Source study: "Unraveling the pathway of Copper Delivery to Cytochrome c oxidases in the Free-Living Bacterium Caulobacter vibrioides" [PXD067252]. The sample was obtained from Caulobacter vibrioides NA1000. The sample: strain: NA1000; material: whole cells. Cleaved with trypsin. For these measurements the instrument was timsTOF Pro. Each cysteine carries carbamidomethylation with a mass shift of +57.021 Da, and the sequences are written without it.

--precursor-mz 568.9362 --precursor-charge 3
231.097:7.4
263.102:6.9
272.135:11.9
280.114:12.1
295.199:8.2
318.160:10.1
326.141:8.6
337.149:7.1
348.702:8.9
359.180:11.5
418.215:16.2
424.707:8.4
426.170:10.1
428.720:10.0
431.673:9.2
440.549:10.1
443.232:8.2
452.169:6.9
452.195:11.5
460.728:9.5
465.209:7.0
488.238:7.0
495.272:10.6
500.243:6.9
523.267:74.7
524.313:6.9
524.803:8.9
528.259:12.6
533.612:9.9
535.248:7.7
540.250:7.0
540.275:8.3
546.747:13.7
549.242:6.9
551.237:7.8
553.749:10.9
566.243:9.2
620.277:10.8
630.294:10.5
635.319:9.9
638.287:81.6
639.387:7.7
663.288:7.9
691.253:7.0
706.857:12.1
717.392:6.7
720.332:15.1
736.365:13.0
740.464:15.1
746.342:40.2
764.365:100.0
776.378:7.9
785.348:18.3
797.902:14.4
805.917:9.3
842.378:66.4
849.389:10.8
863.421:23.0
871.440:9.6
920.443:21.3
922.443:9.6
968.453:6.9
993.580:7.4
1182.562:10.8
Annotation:
m/z 764.365: b6
m/z 638.287: y5
m/z 523.267: y4
m/z 842.378: y7
m/z 746.342: b6-H2O
m/z 863.421: b7
m/z 920.443: b8
m/z 785.348: y6
m/z 736.365: a6
m/z 272.135: internal-DR
m/z 620.277: y5-H2O
m/z 1182.562: b10
m/z 460.728: b8²⁺
m/z 231.097: internal-ET
m/z 263.102: internal-FD
m/z 500.243: internal-DRVE
Top hit: YDRVETVGFDYGQR - probable, 90%
Chemical formula: C75H109N21O25
Monoisotopic mass: 1703.7903 Da
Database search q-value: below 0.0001
Protein: 7-cyano-7-deazaguanine synthase (queC, B8H3X3)
Position in protein: 30-43
Protein's organism: Caulobacter vibrioides
Residues the ladder does not order: Y1-T6, Y11-R14